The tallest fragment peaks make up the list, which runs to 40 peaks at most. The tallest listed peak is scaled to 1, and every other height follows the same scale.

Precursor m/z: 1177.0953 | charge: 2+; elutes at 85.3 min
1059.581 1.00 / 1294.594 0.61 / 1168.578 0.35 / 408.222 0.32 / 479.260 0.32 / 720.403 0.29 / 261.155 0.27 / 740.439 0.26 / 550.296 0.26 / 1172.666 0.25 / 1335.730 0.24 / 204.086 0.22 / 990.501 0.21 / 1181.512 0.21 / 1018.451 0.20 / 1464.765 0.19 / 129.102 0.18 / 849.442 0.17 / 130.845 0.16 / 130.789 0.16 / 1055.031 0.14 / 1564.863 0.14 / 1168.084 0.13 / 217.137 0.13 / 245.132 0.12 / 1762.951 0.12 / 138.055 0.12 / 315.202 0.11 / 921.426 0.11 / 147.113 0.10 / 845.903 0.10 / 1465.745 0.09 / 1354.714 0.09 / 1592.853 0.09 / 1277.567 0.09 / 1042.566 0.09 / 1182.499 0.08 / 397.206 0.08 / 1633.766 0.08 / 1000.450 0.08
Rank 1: MLESGENKEYLPIEGLAAFNK [near certain]
Modified residues: none; Elemental formula: C105H165N25O34S; Calculated monoisotopic mass: 2352.1671 Da; Precursor mass error: +3.8 ppm; Explained intensity: 79%; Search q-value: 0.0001; Order not fixed by the main ion series: M1-L2, S4-N7, P12-I13
Assignments: 129.10 y1-H2O, 147.11 y1, 217.14 a2, 245.13 b2, 261.16 y2, 397.21 int PIEG, 408.22 y3, 479.26 y4, 550.30 y5, 720.40 y7, 845.90 b15++, 849.44 y8, 990.50 y18++, 1000.45 b9-H2O, 1018.45 b9, 1042.57 y10-NH3, 1055.03 y19++, 1059.58 y10, 1168.08 p-H2O++, 1168.58 p-NH3++, 1172.67 y11, 1181.51 b10, 1277.57 b11-NH3, 1294.59 b11, 1335.73 y12, 1464.77 y13, 1592.85 y14, 1633.77 b14

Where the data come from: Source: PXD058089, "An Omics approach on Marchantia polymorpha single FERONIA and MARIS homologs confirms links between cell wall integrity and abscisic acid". Species: Marchantia polymorpha. The sample: run type: fraction series; material: thallus with rhizoids; pooled conditions: Tak-1, Tak-2, Mpfer-1, Mpmri-1; extract: strong cation exchange fractionation; fraction: SCX fraction 7. Proteolytic enzyme: trypsin. The instrument was Q Exactive Plus, and the fragmentation method was HCD.